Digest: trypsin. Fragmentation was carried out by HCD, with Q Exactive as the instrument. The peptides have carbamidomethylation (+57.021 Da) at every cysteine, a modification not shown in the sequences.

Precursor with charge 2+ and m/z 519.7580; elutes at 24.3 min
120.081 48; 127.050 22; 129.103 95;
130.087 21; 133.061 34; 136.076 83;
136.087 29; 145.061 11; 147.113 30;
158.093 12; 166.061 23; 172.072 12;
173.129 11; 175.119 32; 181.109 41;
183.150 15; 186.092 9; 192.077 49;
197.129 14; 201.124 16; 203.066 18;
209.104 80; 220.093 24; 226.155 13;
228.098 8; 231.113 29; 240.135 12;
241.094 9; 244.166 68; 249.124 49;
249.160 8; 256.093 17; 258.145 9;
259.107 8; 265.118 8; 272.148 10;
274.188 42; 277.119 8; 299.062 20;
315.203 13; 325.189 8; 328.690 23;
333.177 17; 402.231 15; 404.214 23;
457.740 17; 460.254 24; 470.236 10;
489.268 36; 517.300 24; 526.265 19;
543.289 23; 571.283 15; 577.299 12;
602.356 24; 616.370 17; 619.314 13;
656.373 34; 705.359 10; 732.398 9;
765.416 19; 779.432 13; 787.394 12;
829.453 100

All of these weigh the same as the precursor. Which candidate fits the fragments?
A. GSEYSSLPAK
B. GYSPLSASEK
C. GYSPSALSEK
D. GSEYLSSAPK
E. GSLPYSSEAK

GSEYLSSAPK (D). Matched b and y fragment ions: 5 for A, 1 for B, 1 for C, 8 for D and 3 for E.

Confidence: 99%
Annotated peaks: 147.113 (y1+), 244.166 (y2+), 315.203 (y3+), 402.231 (y4+), 489.268 (y5+), 602.356 (y6+), 765.416 (y7+), 145.061 (b2+), 129.103 (y1-H2O+), 130.087 (y1-NH3+), 226.155 (y2-H2O+), 127.050 (b2-H2O+), 256.093 (b3-H2O+), 136.076 (imm Y)